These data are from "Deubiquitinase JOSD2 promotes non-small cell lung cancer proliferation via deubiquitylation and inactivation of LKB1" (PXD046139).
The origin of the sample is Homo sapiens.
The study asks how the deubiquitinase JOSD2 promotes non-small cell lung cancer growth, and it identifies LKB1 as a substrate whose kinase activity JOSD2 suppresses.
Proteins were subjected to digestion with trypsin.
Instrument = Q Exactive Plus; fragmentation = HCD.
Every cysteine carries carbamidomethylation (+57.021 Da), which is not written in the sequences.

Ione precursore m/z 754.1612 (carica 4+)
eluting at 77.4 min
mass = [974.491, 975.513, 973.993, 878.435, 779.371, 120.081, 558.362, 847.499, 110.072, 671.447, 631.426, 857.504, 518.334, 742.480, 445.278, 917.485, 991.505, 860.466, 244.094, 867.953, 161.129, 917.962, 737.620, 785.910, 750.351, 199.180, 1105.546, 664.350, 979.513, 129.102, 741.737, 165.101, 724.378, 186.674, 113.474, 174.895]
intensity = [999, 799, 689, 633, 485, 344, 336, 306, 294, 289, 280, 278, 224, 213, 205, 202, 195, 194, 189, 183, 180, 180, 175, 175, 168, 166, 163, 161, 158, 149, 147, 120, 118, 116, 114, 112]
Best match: LLALHADIPETCVHYVGGPLDALIQGLK
Confidence: 90%
Calculated monoisotopic mass: 3012.6107 Da
Error: +1.7 ppm
Explained intensity: 42%
Bond coverage: 8 of 27
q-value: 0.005
Protein match: Nucleolar protein 6 (NOL6, Q9H6R4)
Residues: 622-649
Organism: Homo sapiens
Observed mass: 3012.616 Da
Specificity: one end was not made by the enzyme
Order taken from the database: L1-I8, P9-H14, Y15-G18, P19-L20, Q25-K28
Matched peaks: 110.07 (immonium H), 129.10 (y1-H2O), 199.18 (a2), 445.28 (y4), 558.36 (y5), 671.45 (y6), 742.48 (y7), 785.91 (b14++), 847.50 (b8), 857.50 (y8), 973.99 (b18++), 974.49 (b18++ iso1)